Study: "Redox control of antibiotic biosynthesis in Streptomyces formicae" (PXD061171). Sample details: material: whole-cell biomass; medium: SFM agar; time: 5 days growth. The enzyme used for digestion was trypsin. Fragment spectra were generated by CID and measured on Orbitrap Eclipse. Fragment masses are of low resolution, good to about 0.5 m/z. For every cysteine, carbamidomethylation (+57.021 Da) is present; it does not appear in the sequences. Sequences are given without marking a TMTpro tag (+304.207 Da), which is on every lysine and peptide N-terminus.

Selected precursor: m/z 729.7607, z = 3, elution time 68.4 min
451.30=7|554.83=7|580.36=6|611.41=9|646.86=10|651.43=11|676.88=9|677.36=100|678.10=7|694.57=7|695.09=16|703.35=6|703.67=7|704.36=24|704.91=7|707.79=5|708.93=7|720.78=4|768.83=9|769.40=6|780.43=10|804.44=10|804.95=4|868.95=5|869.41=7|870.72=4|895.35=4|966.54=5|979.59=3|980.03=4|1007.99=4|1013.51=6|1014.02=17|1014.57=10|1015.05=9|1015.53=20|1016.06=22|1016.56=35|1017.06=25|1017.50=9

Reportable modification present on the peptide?
None to report.

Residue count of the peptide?
11 residues.

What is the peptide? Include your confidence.
LKEELADEAEK
Confidence in the match: 99%

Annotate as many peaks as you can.
y1 451.30; b4^2 554.83; y2 580.36; b5^2 611.41; b6^2 646.86; y3 651.43; b7^2 704.36; b8^2 768.83; y4 780.43; b9^2 804.44; b10^2 868.95; y5 895.35; y6 966.54; b3 979.59